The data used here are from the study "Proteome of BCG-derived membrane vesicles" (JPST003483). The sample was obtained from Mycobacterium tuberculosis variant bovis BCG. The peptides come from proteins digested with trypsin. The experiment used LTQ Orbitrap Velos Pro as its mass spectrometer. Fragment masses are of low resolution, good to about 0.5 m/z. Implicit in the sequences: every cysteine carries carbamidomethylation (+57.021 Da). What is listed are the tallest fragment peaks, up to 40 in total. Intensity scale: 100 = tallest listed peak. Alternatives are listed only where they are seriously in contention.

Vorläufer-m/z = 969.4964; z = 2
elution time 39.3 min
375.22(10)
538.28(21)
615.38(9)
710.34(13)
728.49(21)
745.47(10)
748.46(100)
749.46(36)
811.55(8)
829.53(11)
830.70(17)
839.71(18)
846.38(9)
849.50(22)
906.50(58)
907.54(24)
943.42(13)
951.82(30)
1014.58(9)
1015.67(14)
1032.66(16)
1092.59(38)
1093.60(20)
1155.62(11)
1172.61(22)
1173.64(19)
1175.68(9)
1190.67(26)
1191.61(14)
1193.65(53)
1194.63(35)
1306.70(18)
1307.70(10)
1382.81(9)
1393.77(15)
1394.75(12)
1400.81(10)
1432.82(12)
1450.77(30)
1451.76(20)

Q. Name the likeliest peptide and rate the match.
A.
  FLNLGSLTDAGTPIFDEK (prob. 0.99)

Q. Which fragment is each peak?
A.
* 538.28 = y4
* 748.46 = y6
* 849.50 = y7
* 906.50 = y8
* 1092.59 = y10
* 1193.65 = y11
* 1306.70 = y12
* 1393.77 = y13
* 1450.77 = y14
* 839.71 = y16²⁺
* 375.22 = b3
* 745.47 = b7
* 846.38 = b8
* 1032.66 = b10
* 1190.67 = b12
* 1400.81 = b14
* 1175.68 = y11-H2O
* 1432.82 = y14-H2O
* 615.38 = b6-NH3
* 728.49 = b7-NH3
* 829.53 = b8-NH3
* 1014.58 = b10-H2O
* 1015.67 = b10-NH3
* 1172.61 = b12-H2O
* 1382.81 = b14-H2O
* 749.46 = y6 isotope
* 907.54 = y8 isotope
* 1093.60 = y10 isotope
* 1191.61 = b12 isotope
* 1194.63 = y11 isotope
* 1307.70 = y12 isotope
* 1394.75 = y13 isotope
* 1451.76 = y14 isotope